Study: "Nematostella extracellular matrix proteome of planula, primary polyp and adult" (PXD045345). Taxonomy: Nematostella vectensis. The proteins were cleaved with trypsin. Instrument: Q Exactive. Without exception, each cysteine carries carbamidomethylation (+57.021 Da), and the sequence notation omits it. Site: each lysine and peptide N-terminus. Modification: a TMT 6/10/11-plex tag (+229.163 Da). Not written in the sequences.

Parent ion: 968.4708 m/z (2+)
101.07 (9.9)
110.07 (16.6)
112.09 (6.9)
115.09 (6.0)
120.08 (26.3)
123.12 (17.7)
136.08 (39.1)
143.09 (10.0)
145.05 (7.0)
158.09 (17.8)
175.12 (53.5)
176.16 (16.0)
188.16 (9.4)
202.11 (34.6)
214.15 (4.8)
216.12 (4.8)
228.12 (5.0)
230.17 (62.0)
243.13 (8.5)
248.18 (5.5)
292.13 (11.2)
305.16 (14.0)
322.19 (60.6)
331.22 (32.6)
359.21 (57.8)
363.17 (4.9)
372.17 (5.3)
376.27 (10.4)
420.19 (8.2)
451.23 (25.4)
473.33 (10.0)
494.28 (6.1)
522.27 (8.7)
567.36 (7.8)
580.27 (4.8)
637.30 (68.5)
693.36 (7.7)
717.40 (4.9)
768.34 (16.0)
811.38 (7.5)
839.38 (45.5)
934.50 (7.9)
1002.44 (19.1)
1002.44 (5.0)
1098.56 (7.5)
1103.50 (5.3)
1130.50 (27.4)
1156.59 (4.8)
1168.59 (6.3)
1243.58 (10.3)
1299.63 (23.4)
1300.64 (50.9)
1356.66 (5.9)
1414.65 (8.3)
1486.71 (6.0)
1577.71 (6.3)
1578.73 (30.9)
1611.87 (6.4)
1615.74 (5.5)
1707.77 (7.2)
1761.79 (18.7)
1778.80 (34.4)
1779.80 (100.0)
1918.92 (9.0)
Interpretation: EYDMAYQILEEFR
P(correct): 0.99
PTMs: only the fixed ones
Chemical formula: C85[13C]4H131N18[15N]O27S
Error: -0.9 ppm
Share of listed intensity explained: 59%
Bonds covered: 12 of 12
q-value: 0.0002
Protein: N-alpha-acetyltransferase 15, NatA auxiliary subunit (NEMVEDRAFT_v1g107042, A7S752)
Organism: Nematostella vectensis
Precursor neutral mass: 1934.927 Da
Interpreted peaks: 101.07 (Q immonium), 112.09 (R-NH3 immonium), 120.08 (F immonium), 136.08 (Y immonium), 158.09 (y1-NH3), 175.12 (y1), 230.17 (intact tag), 243.13 (int(LE)), 292.13 (int(YQ)), 305.16 (y2-NH3), 322.19 (y2), 331.22 (a1), 359.21 (b1), 363.17 (int(AYQ)), 372.17 (int(LEE)), 451.23 (y3), 494.28 (a2), 522.27 (b2), 580.27 (y4), 637.30 (b3), 693.36 (y5), 768.34 (b4), 811.38 (a5), 839.38 (b5), 934.50 (y7), 1002.44 (b6), 1130.50 (b7), 1168.59 (y9), 1243.58 (b8), 1299.63 (y10), 1356.66 (b9), 1414.65 (y11), 1577.71 (y12)